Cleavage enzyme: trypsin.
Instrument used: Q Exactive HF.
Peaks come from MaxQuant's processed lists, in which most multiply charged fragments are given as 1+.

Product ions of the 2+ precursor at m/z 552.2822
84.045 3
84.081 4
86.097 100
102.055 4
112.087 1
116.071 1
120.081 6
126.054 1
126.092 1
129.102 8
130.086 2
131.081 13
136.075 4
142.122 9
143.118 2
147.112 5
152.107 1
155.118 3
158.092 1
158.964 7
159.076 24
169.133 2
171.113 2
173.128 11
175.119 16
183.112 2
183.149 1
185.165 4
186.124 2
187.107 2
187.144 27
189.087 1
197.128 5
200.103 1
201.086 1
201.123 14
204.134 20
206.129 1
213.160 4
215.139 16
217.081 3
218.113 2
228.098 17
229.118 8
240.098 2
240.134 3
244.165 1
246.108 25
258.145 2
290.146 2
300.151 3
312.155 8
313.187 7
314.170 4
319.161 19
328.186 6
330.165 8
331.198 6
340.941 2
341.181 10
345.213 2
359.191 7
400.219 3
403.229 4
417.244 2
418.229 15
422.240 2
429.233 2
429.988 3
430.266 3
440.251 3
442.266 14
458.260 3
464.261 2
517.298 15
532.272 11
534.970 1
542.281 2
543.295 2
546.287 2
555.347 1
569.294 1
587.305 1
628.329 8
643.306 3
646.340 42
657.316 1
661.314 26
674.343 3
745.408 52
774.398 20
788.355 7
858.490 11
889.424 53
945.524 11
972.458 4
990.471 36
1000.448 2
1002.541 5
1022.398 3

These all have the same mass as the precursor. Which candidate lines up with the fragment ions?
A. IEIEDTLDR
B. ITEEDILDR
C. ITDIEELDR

C. Counting the matched b and y ions gives 4 for A, 6 for B and 10 for C.

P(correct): 99%
Peak labels:
  84.045 imm(E-H2O)
  86.097 imm(L/I)
  102.055 imm(E)
  112.087 imm(R-NH3)
  158.092 y1-NH3
  175.119 y1
  187.144 a2
  197.128 b2-H2O
  215.139 b2
  290.146 y2
  312.155 b3-H2O
  330.165 b3
  403.229 y3
  532.272 y4
  643.306 y5-H2O
  661.314 y5
  774.398 y6
  889.424 y7
  972.458 y8-H2O
  990.471 y8